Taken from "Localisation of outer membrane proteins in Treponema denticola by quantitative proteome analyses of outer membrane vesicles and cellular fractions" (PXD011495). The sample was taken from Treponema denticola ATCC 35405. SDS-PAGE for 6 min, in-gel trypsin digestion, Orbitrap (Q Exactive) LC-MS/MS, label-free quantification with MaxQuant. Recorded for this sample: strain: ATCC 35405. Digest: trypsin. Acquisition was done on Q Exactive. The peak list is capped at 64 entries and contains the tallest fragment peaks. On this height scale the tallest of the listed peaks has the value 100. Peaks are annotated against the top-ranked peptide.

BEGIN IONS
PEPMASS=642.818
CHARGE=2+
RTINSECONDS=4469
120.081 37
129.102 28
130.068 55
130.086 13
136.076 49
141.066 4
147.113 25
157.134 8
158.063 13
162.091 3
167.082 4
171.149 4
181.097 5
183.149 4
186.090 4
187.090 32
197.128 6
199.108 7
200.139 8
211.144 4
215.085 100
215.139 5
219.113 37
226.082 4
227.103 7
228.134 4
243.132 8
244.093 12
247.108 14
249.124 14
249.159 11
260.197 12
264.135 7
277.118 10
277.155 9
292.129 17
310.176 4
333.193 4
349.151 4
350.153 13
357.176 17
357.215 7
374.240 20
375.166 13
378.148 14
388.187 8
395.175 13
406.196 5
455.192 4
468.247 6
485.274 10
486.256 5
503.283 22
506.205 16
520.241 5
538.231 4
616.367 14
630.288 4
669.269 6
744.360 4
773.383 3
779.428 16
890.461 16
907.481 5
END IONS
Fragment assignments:
- y1-H2O, 129.102
- a1, 130.068
- y1-NH3, 130.086
- imm. Y, 136.076
- y1, 147.113
- b1, 158.063
- a2, 187.090
- int. NL-CO, 200.139
- b2, 215.085
- int. IE-CO, 215.139
- int. EN-H2O, 226.082
- int. NL, 228.134
- int. IE, 243.132
- int. EN, 244.093
- int. YI-CO, 249.159
- y2, 260.197
- int. YQ-CO, 264.135
- int. YI, 277.155
- int. YQ, 292.129
- int. GYQ, 349.151
- a3, 350.153
- int. IEN, 357.176
- y3-NH3, 357.215
- y3, 374.240
- b3, 378.148
- int. YIE-H2O, 388.187
- int. YIE, 406.196
- int. YQY, 455.192
- y4-H2O, 485.274
- y4-NH3, 486.256
- y4, 503.283
- b4, 506.205
- int. YIEN, 520.241
- y5, 616.367
- b5, 669.269
- y6, 779.428
- y7-NH3, 890.461
- y7, 907.481
Possible identities:
* (+26)-MGYQYIENLK (confidence 0.90)
PTMs: an acetaldehyde adduct on the N-terminus
Theoretical neutral mass: 1283.6220 Da
Intensity explained: 73%
Precursor neutral mass: 1283.621 Da